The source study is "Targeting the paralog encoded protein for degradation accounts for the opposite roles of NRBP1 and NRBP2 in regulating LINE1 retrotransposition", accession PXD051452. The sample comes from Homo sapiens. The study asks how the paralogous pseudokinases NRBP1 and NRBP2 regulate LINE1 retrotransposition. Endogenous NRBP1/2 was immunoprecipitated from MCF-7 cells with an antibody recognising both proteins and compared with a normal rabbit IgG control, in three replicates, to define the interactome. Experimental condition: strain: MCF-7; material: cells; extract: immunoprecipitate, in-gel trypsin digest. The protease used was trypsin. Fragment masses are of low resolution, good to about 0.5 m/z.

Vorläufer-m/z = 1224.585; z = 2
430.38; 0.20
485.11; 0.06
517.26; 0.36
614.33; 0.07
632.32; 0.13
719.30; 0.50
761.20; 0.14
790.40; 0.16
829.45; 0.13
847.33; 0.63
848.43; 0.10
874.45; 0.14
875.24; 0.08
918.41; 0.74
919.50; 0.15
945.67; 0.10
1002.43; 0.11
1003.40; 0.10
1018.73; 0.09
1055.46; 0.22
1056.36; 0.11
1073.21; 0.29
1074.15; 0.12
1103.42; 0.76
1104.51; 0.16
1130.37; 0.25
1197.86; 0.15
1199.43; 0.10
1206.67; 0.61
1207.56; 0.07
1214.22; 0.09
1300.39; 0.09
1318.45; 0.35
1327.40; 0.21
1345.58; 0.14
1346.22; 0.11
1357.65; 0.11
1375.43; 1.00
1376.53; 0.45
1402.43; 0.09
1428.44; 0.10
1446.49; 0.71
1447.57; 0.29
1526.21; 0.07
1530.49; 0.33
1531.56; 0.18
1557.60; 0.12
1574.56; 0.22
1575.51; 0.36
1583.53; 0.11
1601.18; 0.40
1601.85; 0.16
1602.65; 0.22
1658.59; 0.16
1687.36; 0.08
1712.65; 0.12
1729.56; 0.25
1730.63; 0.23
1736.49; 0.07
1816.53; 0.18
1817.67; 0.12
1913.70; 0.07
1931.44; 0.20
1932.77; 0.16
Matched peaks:
- b4-H2O, 485.11
- y5, 517.26
- b5 or y6, 632.32
- y7, 719.30
- b6, 761.20
- y8, 790.40
- y9, 847.33
- y9 iso1, 848.43
- b7, 874.45
- y10, 918.41
- y10 iso1, 919.50
- b8, 1002.43
- b9-H2O, 1055.46
- b9, 1073.21
- b9 iso1, 1074.15
- y12, 1103.42
- y12 iso1, 1104.51
- b10, 1130.37
- b11-H2O, 1199.43
- y14-H2O, 1300.39
- y14, 1318.45
- b12-H2O, 1327.40
- b12, 1345.58
- y15, 1375.43
- y15 iso1, 1376.53
- b13, 1402.43
- y16-H2O, 1428.44
- y16, 1446.49
- y16 iso1, 1447.57
- b14, 1530.49
- b14 iso1, 1531.56
- y17-NH3, 1557.60
- y17, 1574.56
- b15-H2O, 1583.53
- b15, 1601.85
- b16, 1658.59
- b17-NH3, 1712.65
- b17, 1729.56
- b17 iso1, 1730.63
- y19 or b18, 1816.53
- b19-H2O, 1913.70
Match: ELFIEEIQAGSQGQAGASDSPSAR, confident, 99%
Modifications: none
Molecular formula: C102H162N30O40
Explained intensity: 74%
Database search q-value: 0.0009
From protein: Homeobox protein cut-like 1 (CUX1, P39880)
Protein's organism: Homo sapiens
Neutral mass: 2447.155 Da
Residues the ladder does not order: E1-E6, S11-Q12, S18-D19, S20-R24